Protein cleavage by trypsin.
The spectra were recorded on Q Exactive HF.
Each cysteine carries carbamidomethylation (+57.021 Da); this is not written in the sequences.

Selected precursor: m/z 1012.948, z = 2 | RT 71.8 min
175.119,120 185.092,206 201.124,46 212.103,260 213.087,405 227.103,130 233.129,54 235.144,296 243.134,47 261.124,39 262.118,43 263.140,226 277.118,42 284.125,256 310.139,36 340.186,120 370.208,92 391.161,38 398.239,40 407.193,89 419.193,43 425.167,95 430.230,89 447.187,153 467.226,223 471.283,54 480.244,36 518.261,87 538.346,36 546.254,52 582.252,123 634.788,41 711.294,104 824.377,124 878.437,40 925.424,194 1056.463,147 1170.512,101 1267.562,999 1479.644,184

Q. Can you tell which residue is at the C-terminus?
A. Arginine, i.e. R.

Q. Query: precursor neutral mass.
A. With 1.00728 as the proton mass, (m/z − 1.00728) × 2 = 2023.881 Da.

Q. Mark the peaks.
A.
* 175.119 = y1
* 467.226 = y3
* 582.252 = y4
* 711.294 = y5
* 824.377 = y6
* 925.424 = y7
* 1056.463 = y8
* 1170.512 = y9
* 1267.562 = y10
* 1479.644 = y12
* 263.140 = b2
* 546.254 = b5
* 235.144 = a2
* 518.261 = a5
* 185.092 = internal PD-CO
* 212.103 = internal PN
* 213.087 = internal PD
* 243.134 = internal IE
* 284.125 = internal APD
* 310.139 = internal PDP
* 425.167 = internal PDPD
* 447.187 = internal YAPD

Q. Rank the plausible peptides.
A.
1. VYAPDPDPNMTIEDYER 99%

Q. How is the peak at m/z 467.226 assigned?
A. The signal at m/z 467.226 is annotated y3: the last 3 residues (YER), charge 1+.